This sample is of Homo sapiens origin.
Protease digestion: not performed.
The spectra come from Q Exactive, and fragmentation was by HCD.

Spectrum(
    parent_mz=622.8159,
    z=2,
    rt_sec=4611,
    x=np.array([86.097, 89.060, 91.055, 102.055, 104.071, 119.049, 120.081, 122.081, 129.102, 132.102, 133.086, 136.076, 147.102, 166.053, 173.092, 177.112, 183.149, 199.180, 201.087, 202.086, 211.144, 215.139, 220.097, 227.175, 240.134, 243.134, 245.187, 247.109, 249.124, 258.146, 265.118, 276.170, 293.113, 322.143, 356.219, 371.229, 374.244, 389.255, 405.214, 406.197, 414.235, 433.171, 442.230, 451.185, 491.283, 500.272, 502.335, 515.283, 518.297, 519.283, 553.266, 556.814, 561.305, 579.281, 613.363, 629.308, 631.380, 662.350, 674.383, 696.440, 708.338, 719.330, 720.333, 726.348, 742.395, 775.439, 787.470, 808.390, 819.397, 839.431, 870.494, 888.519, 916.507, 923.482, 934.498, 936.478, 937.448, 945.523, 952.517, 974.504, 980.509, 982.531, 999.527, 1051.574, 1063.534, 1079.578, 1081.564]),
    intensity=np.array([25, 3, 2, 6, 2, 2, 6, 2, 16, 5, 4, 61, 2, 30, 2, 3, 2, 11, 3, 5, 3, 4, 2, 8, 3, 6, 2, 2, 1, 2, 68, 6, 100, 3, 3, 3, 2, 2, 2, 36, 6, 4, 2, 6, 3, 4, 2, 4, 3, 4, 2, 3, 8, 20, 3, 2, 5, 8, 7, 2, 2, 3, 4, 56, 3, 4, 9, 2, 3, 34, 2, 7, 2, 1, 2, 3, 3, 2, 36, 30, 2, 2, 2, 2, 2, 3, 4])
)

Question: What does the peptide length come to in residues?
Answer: 10 residues in total.

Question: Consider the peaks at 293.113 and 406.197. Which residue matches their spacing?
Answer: The peaks are 113.084 apart, matching leucine or isoleucine (L/I) with residue mass 113.084.

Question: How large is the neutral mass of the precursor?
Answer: 1243.617 Da. Working: subtract the proton mass 1.00728 from the m/z, then multiply by 2.

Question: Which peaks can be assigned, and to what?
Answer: 166.053 y1+, 265.118 y2+, 322.143 y3+, 451.185 y4+, 579.281 y5+, 726.348 y6+, 839.431 y7+, 952.517 y8+, 1081.564 y9+, 293.113 b2+, 406.197 b3+, 519.283 b4+, 923.482 b7+, 980.509 b8+, 1079.578 b9+, 247.109 y2-H2O+, 258.146 y3-CH4SO+, 433.171 y4-H2O+, 515.283 y5-CH4SO+, 662.350 y6-CH4SO+, 708.338 y6-H2O+, 775.439 y7-CH4SO+, 888.519 y8-CH4SO+, 934.498 y8-H2O+, 491.283 a4+, 199.180 int LL-CO, 215.139 int EL-CO, 227.175 int LL, 243.134 int EL, 276.170 int FK, 356.219 int ELL, 374.244 int LLF, 389.255 int LFK, 405.214 int FKE, 414.235 int KEGV, 518.297 int LFKE, 86.097 immonium L/I, 102.055 immonium E, 120.081 immonium F, 136.076 immonium Y

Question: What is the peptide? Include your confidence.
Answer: YELLFKEGVM[Oxidation], 99%

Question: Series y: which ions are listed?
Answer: y1, y2, y3, y4, y5, y6, y7, y8 and y9.